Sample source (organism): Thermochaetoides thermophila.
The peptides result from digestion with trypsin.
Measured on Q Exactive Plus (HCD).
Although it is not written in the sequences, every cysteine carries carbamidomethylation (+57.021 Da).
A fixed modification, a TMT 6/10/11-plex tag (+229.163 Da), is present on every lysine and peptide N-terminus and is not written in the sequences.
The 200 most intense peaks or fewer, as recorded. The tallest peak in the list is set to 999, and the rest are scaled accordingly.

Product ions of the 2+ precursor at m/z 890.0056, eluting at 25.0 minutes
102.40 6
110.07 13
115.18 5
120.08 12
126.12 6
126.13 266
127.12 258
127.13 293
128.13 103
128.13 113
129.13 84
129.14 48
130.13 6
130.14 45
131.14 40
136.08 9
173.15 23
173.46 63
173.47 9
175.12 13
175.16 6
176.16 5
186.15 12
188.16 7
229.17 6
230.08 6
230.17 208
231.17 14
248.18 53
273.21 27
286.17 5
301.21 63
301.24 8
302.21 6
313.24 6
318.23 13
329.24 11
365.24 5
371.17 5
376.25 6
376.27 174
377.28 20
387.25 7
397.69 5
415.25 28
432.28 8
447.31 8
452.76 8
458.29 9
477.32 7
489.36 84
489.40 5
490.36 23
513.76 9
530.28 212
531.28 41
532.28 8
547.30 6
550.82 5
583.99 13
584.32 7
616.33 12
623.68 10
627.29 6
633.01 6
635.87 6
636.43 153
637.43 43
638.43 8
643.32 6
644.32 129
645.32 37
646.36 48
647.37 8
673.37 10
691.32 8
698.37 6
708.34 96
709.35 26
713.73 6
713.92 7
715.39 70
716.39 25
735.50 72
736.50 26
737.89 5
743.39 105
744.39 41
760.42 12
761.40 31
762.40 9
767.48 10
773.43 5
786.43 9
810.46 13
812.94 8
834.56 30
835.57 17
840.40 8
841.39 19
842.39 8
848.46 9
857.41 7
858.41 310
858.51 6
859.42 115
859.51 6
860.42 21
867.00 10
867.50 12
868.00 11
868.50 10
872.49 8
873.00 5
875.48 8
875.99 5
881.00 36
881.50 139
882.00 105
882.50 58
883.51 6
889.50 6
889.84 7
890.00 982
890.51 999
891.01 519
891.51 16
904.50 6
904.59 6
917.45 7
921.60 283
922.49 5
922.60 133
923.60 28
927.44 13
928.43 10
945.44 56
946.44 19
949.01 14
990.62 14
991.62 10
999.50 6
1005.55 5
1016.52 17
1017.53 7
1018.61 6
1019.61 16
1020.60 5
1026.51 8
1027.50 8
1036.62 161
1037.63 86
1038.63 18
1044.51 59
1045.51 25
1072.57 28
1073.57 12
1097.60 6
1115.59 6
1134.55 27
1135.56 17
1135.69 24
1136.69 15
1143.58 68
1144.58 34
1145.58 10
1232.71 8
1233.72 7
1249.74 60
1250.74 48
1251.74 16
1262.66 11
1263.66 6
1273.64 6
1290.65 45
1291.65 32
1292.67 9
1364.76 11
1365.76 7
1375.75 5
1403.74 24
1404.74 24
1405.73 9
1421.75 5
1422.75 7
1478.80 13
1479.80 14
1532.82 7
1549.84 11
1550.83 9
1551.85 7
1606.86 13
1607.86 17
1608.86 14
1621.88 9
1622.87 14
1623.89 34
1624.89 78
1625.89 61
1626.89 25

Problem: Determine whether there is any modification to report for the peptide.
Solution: Yes. To report: deamidation on N6.

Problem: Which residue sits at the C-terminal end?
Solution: K, that is, lysine.

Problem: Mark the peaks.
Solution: 120.08 F immonium | 126.12 reporter ion | 126.13 reporter ion | 127.12 reporter ion | 127.13 reporter ion | 128.13 reporter ion | 128.13 reporter ion | 129.13 reporter ion | 129.14 reporter ion | 130.13 reporter ion | 130.14 reporter ion | 131.14 reporter ion | 230.08 internal ND | 230.17 cleaved tag | 231.17 cleaved tag isotope | 273.21 a(1) | 286.17 internal SVV | 301.21 b(1) | 302.21 b(1) isotope | 376.27 y(1) | 377.28 y(1) isotope | 387.25 a(2) | 415.25 b(2) | 489.36 y(2) | 490.36 y(2) isotope | 530.28 b(3) | 531.28 b(3) isotope | 532.28 b(3) 2nd isotope | 616.33 a(4) | 627.29 b(4)-NH3 | 636.43 y(3) | 637.43 y(3) isotope | 638.43 y(3) 2nd isotope | 644.32 b(4) | 645.32 b(4) isotope | 715.39 a(5) | 716.39 a(5) isotope | 735.50 y(4) | 736.50 y(4) isotope | 743.39 b(5) | 744.39 b(5) isotope | 834.56 y(5) | 835.57 y(5) isotope | 840.40 b(6)-H2O | 841.39 b(6)-NH3 | 842.39 b(6)-NH3 isotope | 858.41 b(6) | 859.42 b(6) isotope | 860.42 b(6) 2nd isotope | 881.00 precursor-H2O²⁺ | 881.50 precursor-NH3²⁺ | 882.00 precursor-NH3²⁺ isotope | 882.50 precursor-NH3²⁺ 2nd isotope | 890.00 precursor²⁺ | 890.51 precursor²⁺ isotope | 891.01 precursor²⁺ 2nd isotope | 891.51 precursor²⁺ 3rd isotope | 917.45 a(7) | 921.60 y(6) | 922.60 y(6) isotope | 923.60 y(6) 2nd isotope | 927.44 b(7)-H2O | 945.44 b(7) | 946.44 b(7) isotope | 1016.52 a(8) | 1017.53 a(8) isotope | 1018.61 y(7)-H2O | 1026.51 b(8)-H2O | 1036.62 y(7) | 1037.63 y(7) isotope | 1038.63 y(7) 2nd isotope | 1044.51 b(8) | 1045.51 b(8) isotope | 1115.59 a(9) | 1135.69 y(8) | 1136.69 y(8) isotope | 1143.58 b(9) | 1144.58 b(9) isotope | 1145.58 b(9) 2nd isotope | 1232.71 y(9)-NH3 | 1233.72 y(9)-NH3 isotope | 1249.74 y(9) | 1250.74 y(9) isotope | 1251.74 y(9) 2nd isotope | 1262.66 a(10) | 1263.66 a(10) isotope | 1290.65 b(10) | 1291.65 b(10) isotope | 1364.76 y(10) | 1365.76 y(10) isotope | 1375.75 a(11) | 1403.74 b(11) | 1404.74 b(11) isotope | 1478.80 y(11) | 1479.80 y(11) isotope

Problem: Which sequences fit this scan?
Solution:
#1 ANDNVN(deam)SVVFLK | 99%

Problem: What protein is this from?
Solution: nitric oxide dioxygenase (CTHT_0019520, G0S336, Chaetomium thermophilum), residues 332 to 343.

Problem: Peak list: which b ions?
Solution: b1, b2, b3, b4, b5, b6, b7, b8, b9, b10 and b11.